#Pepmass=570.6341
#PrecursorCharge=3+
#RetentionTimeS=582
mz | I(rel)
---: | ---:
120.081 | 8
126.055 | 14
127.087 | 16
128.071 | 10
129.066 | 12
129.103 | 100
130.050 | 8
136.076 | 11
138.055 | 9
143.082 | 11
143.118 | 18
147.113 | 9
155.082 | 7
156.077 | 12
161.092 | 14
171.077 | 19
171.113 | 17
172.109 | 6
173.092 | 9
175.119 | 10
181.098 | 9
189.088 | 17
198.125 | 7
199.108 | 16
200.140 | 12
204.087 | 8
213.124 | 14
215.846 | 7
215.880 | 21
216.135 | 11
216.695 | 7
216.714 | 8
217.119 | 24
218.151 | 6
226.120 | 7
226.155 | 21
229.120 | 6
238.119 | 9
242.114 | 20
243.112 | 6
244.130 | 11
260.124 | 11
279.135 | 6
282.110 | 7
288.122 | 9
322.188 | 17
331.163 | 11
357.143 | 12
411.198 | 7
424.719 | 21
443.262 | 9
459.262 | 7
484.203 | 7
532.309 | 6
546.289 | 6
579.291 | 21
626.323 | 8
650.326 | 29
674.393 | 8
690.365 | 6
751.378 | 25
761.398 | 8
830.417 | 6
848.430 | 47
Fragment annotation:
848.43  y8
650.33  y6
751.38  y7
579.29  y5
424.72  y8++
242.11  b3-H2O
171.08  b2-H2O
189.09  b2
322.19  y2
161.09  a2
260.12  b3
244.13  internal TAA
331.16  b4
175.12  y1
761.40  y15++
626.32  y12++
120.08  F immonium
226.12  y3++
459.26  b5
690.37  y13++
830.42  y8-H2O
546.29  b6
Possible identities:
#1 STAAKSTSKPTAGAEFR (99%)
Mods: none; Theoretical neutral mass: 1708.8744 Da; Precursor error: +3.5 ppm; Cleavages seen: 12 of 16; Source protein: Uncharacterized protein (HERILL_LOCUS14298, A0A7R8V593); Location: 14-30; Residues the ladder does not order: S1-T2, T7-K9, G13-A14

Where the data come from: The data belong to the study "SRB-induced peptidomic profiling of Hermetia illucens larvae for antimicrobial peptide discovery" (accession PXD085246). Source organism: Hermetia illucens. Sample conditions: material: whole larvae; time: fifth-instar larvae, 24 h after challenge; treatment: untreated control; extract: 8 M urea lysate, ultrafiltration filtrate (peptides). No protease was added before measurement. Instrument: Q Exactive HF-X; fragmentation: HCD.